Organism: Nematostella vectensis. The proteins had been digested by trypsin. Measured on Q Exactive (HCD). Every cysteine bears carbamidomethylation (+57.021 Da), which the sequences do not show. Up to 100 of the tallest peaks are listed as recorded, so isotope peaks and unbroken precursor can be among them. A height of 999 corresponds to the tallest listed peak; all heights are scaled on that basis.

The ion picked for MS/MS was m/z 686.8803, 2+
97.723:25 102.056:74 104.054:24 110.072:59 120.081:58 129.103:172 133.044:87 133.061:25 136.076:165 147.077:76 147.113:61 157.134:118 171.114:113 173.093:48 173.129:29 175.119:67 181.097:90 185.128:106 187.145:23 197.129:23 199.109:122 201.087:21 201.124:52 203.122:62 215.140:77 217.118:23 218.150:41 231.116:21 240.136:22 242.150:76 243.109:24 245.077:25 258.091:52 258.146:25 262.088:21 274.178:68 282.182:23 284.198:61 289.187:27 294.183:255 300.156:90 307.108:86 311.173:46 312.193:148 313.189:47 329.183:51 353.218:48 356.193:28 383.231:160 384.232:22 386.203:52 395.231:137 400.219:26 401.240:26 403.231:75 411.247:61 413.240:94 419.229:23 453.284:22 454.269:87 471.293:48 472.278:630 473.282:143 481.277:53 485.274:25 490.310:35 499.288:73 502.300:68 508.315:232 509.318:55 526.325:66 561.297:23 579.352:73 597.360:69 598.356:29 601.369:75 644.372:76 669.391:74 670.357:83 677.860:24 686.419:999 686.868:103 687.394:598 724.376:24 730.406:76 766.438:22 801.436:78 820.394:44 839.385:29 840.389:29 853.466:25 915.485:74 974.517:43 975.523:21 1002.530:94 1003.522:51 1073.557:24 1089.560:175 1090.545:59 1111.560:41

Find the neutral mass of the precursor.
The neutral mass is 1371.746 Da, from (m/z − 1.00728) × 2.

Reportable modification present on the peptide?
No, none.

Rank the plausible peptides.
LGLSSNAEVVNAAK
How sure: secure, 99%

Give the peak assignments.
y11+ (1089.56), y1-H2O+ (129.10), b2+ (171.11), y10+ (1002.53), y7+ (730.41), y4+ (403.23), y6+ (601.37), imm(E) (102.06), y9+ (915.49), y5+ (502.30), y1+ (147.11), b3+ (284.20), y4-NH3+ (386.20), y2-NH3+ (201.12), b4-H2O+ (353.22), y2+ (218.15), y3+ (289.19), y5-NH3+ (485.27)

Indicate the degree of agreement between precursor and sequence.
The computed m/z is 686.8752; the error is therefore +7.5 ppm.

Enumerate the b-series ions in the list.
b2 and b3.